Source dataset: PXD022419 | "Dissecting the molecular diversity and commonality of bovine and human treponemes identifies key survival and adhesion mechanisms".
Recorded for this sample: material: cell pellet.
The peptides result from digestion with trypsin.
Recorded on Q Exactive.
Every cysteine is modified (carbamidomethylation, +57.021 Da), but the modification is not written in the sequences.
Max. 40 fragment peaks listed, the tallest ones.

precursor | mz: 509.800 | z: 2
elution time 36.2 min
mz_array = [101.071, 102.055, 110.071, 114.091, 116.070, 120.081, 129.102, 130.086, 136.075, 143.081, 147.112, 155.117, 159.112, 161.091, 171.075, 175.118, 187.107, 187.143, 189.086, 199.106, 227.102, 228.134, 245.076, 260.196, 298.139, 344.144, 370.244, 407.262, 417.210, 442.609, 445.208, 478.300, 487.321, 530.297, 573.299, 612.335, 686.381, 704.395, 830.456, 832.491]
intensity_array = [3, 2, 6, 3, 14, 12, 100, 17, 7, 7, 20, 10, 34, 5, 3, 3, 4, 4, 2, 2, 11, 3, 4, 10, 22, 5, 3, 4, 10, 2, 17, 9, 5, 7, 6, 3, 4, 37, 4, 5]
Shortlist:
#1 SVKPEAFLK - high
PTMs: none; Calculated mass: 1017.5859 Da; Stretches of unproven order: S1-V2, P4-E5
Ion assignments: 147.11 = y1 | 260.20 = y2 | 407.26 = y3 | 478.30 = y4 | 704.40 = y6 | 832.49 = y7 | 187.11 = b2 | 612.34 = b6 | 129.10 = y1-H2O | 130.09 = y1-NH3 | 686.38 = y6-H2O | 159.11 = a2 | 298.14 = int(PEA) | 445.21 = int(PEAF) | 102.06 = immonium E | 120.08 = immonium F